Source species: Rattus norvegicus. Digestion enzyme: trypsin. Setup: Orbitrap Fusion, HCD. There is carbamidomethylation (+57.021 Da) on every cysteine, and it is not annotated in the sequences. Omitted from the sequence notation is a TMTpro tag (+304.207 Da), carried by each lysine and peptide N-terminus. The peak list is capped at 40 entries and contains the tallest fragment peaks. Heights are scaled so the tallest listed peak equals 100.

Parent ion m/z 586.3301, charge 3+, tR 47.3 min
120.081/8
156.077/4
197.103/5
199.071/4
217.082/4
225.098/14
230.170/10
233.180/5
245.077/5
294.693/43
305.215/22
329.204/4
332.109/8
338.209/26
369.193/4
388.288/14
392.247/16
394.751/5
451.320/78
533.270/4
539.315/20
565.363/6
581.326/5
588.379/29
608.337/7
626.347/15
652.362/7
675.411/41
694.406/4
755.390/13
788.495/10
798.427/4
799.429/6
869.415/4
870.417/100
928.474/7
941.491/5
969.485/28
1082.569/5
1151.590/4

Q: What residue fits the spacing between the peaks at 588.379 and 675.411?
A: Delta = 87.032; match: serine (S) (residue mass 87.032).

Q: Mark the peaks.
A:
* 451.320 = y(1) +K
* 588.379 = y(2) +H
* 294.693 = y(2)²⁺
* 675.411 = y(3) +S
* 338.209 = y(3)²⁺
* 788.495 = y(4) +I
* 394.751 = y(4)²⁺
* 392.247 = b(1) +S
* 539.315 = b(2) +F
* 626.347 = b(3) +S
* 755.390 = b(4) +E
* 870.417 = b(5) +D
* 969.485 = b(6) +V
* 1082.569 = b(7) +I
* 329.204 = y(3)-H2O²⁺
* 608.337 = b(3)-H2O
* 1151.590 = b(8)-H2O
* 941.491 = a(6)
* 197.103 = int. SH-CO
* 199.071 = int. SE-H2O
* 217.082 = int. SE
* 225.098 = int. SH
* 245.077 = int. ED
* 332.109 = int. SED
* 120.081 = imm(F)
* 305.215 = intact tag

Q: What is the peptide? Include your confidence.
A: SFSEDVISHK
P(correct): 0.99
Probable second peptide in the scan: FEAFEHENK, 3+, precursor 586.98. Ions: y(2) 565.363, b(2) 581.326, b(3) 652.362, y(3) 694.406, b(4) 799.429, b(5) 928.474